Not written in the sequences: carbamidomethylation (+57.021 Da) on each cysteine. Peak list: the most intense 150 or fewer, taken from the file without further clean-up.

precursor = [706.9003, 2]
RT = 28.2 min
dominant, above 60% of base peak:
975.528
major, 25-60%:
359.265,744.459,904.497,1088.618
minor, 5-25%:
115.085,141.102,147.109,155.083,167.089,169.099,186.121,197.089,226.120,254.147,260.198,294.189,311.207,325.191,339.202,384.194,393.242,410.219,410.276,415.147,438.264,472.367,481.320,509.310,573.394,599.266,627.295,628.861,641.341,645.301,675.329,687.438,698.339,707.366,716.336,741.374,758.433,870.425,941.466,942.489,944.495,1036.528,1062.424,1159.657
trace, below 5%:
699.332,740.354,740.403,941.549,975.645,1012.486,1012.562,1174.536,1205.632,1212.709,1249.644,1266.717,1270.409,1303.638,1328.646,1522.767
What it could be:
#1 VGPALACGNTIVLK 99%
Modifications: only the fixed ones
Formula: C62H109N17O18S
Calculated monoisotopic mass: 1411.7857 Da
Error: +0.2 ppm
Protein match: aldehyde dehydrogenase (NAD(+)) (LOC101490532, A0A1S2YRP8)
Protein positions: 214-227
Organism: Cicer arietinum
Stretches of unproven order: V1-G2
Annotation:
141.102	internal-PA-CO
155.083	internal-GP
169.099	internal-PA
226.120	internal-GPA
254.147	b3
260.198	y2
325.191	b4
339.202	internal-GPAL
359.265	y3
410.276	a5
438.264	b5
509.310	b6
573.394	y5
628.861	y12^2+
687.438	y6
744.459	y7
904.497	y8
941.466	b10
975.528	y9
1036.528	b11-H2O
1088.618	y10
1159.657	y11
1249.644	b13-NH3
1266.717	b13

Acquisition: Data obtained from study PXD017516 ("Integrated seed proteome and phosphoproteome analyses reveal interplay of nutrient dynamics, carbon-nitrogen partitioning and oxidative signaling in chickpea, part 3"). Organism of origin: Cicer arietinum. The peptides result from digestion with trypsin. Spectra were acquired on TripleTOF 6600.